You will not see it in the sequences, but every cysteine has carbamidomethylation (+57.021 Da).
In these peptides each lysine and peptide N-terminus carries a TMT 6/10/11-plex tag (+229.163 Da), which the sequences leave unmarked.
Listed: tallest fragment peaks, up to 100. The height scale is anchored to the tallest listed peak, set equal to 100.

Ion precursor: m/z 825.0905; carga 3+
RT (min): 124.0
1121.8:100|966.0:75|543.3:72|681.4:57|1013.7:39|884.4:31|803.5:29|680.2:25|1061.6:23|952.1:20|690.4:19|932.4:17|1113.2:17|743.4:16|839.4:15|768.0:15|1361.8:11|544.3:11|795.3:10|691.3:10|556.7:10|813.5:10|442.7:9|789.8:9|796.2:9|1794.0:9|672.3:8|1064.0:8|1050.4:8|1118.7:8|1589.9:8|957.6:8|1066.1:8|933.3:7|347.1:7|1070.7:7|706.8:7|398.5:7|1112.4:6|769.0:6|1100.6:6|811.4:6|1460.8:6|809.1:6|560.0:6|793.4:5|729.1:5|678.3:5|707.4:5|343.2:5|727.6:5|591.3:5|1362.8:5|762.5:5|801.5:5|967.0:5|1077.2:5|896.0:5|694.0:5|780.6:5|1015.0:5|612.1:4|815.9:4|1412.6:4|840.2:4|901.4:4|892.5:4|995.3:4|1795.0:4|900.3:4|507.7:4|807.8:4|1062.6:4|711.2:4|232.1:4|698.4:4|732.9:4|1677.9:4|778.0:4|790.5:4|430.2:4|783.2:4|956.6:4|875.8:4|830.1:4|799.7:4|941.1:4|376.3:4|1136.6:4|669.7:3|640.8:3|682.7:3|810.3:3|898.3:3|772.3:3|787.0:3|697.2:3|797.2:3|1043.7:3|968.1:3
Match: ITFVLEEGNEVEGFHPVDGR
Posterior probability: 0.99
Molecular formula: C108[13C]4H170N27[15N]O35; Monoisotopic mass: 2472.2488 Da; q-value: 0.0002; Residues the ladder does not order: T2-F3, N9-E10, G13-F14, P16-V17, G19-R20
Explained peaks: 232.1: y2 | 343.2: b1 | 347.1: y3 | 442.7: y8++ | 543.3: y5 | 544.3: y5 M+1 | 556.7: y10++ | 591.3: b3 | 672.3: b10-H2O++ or b4-H2O | 678.3: y12++ | 680.2: y6 | 681.4: b10++ | 690.4: b4 | 691.3: b4 M+1 | 706.8: y13++ | 795.3: b12++ | 803.5: b5 | 884.4: y8 | 892.5: y16++ | 932.4: b6 | 933.3: b6 M+1 | 966.0: b15++ | 1061.6: b7 | 1062.6: b7 M+1 | 1064.0: b17++ | 1066.1: y19++ | 1100.6: b8-H2O | 1118.7: b8 | 1121.8: b18++ | 1361.8: b10 | 1362.8: b10 M+1 | 1412.6: y13 | 1460.8: b11 | 1589.9: b12 | 1794.0: b14 | 1795.0: b14 M+1

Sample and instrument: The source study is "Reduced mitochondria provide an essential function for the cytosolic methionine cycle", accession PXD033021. The analysed material came from Paratrimastix pyriformis. The sample: material: cells; tmt channels: differential centrifugation subcellular fractions (LOPIT). Protease used: trypsin. MS2 spectra: CID, acquired on Orbitrap Fusion. The fragment scans are low resolution (about ±0.5 m/z).